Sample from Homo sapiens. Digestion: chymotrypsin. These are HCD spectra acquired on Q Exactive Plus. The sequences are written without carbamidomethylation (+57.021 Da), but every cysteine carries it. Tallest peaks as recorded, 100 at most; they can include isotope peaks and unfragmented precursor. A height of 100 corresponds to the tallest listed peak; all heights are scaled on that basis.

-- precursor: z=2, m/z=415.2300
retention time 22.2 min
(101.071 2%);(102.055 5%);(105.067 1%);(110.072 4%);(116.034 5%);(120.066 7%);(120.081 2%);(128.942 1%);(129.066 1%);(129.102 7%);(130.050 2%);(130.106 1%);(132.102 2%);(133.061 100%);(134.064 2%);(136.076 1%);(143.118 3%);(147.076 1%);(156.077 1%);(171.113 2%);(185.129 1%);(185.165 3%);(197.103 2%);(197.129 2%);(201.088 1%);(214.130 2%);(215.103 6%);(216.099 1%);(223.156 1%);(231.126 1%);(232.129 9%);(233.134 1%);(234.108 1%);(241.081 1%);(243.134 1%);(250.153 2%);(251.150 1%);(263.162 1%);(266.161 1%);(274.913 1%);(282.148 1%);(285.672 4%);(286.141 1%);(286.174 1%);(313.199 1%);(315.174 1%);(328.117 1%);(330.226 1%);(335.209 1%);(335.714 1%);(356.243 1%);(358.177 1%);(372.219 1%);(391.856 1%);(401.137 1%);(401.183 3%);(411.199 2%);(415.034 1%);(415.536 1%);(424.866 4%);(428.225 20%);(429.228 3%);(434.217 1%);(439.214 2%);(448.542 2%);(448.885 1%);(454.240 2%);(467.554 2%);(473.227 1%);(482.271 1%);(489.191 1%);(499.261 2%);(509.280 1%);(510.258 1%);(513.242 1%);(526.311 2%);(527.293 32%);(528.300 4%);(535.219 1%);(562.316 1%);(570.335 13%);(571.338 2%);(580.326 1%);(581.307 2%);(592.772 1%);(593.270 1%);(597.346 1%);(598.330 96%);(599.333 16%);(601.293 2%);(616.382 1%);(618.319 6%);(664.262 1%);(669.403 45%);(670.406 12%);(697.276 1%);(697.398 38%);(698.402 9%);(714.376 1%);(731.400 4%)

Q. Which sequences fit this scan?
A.
#1 GRVDVAVN - confident, 99%

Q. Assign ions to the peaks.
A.
  133.061 y1
  232.129 y2
  214.130 b2
  313.199 b3
  428.225 b4
  527.293 b5
  598.330 b6
  697.398 b7
  116.034 y1-17
  215.103 y2-17
  286.141 y3-17
  197.103 b2-17
  411.199 b4-17
  509.280 b5-18
  581.307 b6-17
  570.335 a6
  669.403 a7
  143.118 internal VA-28
  171.113 internal VA
  134.064 y1 isotope
  233.134 y2 isotope
  429.228 b4 isotope
  528.300 b5 isotope
  571.338 a6 isotope
  599.333 b6 isotope
  670.406 a7 isotope
  698.402 b7 isotope

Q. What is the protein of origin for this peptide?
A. 3-hydroxyacyl-CoA dehydrogenase type-2 (HSD17B10, Q99714), residues 83 to 90.

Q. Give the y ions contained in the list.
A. y1 and y2.

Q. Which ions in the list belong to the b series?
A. b2, b3, b4, b5, b6 and b7.